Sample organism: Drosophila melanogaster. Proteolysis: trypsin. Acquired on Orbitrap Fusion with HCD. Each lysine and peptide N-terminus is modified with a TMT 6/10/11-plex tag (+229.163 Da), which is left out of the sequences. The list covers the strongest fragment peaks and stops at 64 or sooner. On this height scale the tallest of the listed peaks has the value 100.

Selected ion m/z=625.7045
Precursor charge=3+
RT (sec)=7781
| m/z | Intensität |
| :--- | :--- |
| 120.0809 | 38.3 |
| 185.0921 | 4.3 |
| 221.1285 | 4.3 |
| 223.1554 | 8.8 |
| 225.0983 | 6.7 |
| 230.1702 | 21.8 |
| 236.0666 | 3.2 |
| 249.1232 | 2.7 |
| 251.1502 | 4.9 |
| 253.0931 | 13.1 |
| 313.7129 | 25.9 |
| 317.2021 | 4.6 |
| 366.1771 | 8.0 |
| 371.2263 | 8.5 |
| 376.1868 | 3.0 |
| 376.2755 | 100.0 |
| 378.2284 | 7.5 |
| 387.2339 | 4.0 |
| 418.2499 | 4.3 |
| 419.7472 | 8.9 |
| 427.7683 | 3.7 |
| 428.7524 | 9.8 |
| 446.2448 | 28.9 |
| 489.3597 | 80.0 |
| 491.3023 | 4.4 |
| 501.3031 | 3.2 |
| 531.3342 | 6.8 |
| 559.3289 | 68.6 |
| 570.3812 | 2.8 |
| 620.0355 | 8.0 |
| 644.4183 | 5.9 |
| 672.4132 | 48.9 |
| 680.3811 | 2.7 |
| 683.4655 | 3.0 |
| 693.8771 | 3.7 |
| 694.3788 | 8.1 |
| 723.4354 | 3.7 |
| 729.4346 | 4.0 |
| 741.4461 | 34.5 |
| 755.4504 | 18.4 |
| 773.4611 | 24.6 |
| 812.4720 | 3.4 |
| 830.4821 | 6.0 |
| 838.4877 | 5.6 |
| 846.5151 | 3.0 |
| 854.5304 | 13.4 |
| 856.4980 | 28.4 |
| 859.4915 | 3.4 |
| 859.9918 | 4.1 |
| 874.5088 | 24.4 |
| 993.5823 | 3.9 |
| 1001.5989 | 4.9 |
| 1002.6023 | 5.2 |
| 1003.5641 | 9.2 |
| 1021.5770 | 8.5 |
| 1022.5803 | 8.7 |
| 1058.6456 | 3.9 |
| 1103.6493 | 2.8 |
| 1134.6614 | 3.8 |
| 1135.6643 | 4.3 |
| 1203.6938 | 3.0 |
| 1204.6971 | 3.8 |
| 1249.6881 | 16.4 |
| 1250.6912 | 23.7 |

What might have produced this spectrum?
SELITTFLDHIK
Est. probability: 0.99

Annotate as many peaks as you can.
120.0809 = immonium F; 221.1285 = int TF-CO; 223.1554 = int HI-CO; 225.0983 = int DH-CO; 230.1702 = tag ion; 249.1232 = int TF; 251.1502 = int HI; 253.0931 = int DH; 313.7129 = y3++; 317.2021 = b1; 366.1771 = int LDH; 371.2263 = y4++; 376.1868 = int FLD; 376.2755 = y1; 418.2499 = a2; 427.7683 = y5++; 446.2448 = b2; 489.3597 = y2; 501.3031 = y6++; 531.3342 = a3; 559.3289 = b3; 620.0355 = precursor-NH3+++; 644.4183 = a4; 672.4132 = b4; 693.8771 = b10++; 723.4354 = y4-H2O; 741.4461 = y4; 755.4504 = b5-H2O; 773.4611 = b5; 846.5151 = a6; 854.5304 = y5; 856.4980 = b6-H2O; 874.5088 = b6; 993.5823 = a7; 1001.5989 = y6; 1002.6023 = y6 13C; 1003.5641 = b7-H2O; 1021.5770 = b7; 1022.5803 = b7 13C; 1134.6614 = b8; 1135.6643 = b8 13C; 1203.6938 = y8; 1204.6971 = y8 13C; 1249.6881 = b9; 1250.6912 = b9 13C

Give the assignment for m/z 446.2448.
The ion at m/z 446.2448 is b2, corresponding to the first 2 residues (SE), charge 1+.

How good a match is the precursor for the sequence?
The expected m/z is 625.7046, making the error -0.1 ppm.

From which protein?
Cullin-2 (Cul2, Q9V9R2), residues 322 to 333.